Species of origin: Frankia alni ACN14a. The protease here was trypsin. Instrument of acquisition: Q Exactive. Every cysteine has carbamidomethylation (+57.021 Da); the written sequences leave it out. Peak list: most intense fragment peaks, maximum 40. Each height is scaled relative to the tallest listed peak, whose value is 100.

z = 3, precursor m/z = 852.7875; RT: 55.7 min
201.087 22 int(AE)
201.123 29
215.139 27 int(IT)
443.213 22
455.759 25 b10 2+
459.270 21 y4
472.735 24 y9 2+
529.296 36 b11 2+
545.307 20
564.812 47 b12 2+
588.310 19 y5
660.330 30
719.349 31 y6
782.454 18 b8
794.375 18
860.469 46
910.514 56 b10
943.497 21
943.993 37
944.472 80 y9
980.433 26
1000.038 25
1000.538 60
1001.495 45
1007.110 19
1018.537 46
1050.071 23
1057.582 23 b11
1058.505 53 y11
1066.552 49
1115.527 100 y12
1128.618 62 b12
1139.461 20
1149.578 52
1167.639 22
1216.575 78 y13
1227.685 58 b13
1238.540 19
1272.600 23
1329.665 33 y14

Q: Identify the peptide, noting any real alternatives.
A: RLGAALAEAGFAVITGGGPGAMEAVNR, probability 99%

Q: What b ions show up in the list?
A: b8, b10, b11, b12 and b13.

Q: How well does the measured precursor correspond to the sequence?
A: The theoretical value, m/z 852.7832, yields a relative error of +5.0 ppm.

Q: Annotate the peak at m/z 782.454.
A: The annotation at m/z 782.454 is b8, which stands for the first 8 residues (RLGAALAE), charge 1+.